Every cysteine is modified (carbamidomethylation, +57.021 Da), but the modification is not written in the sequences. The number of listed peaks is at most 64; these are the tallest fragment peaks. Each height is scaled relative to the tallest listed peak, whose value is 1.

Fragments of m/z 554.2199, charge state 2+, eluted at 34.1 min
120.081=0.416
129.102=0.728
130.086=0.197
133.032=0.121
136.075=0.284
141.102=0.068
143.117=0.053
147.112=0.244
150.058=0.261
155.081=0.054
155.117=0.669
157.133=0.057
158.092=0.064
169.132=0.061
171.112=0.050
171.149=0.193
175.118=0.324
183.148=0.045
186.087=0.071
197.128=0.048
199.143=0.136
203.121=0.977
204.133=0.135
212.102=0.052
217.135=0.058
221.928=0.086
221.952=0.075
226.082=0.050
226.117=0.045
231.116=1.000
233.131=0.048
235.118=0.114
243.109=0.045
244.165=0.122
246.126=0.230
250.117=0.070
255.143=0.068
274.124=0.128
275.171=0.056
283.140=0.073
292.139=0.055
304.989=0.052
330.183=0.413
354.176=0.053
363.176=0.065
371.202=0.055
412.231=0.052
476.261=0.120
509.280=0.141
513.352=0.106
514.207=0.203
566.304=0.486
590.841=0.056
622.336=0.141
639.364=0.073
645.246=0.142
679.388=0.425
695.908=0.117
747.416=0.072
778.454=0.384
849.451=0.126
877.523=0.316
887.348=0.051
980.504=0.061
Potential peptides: {"APGGACMQNAM": "90%"}
Organism: Mus musculus
Residues the ladder does not order: A1-G3, Q8-N9
Fragment assignments: 141.102 a2 | 150.058 y1 | 226.117 b3 | 255.143 a4 | 283.140 b4 | 354.176 b5 | 514.207 b6 | 645.246 b7 | 887.348 b9

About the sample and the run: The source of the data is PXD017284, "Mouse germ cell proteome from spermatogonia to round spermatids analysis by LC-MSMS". The sample comes from Mus musculus. Lysis in urea/thiourea/SDS buffer, DTT reduction, IAM alkylation, trypsin digestion; high-pH reversed-phase fractionation into five fractions; Ultimate 3000 nanoLC with Q Exactive HF data-dependent MS/MS. Sample details: material: male germ cells; fraction: fraction 5. The protease used was trypsin. Acquisition details: instrument Q Exactive HF, fragmentation HCD.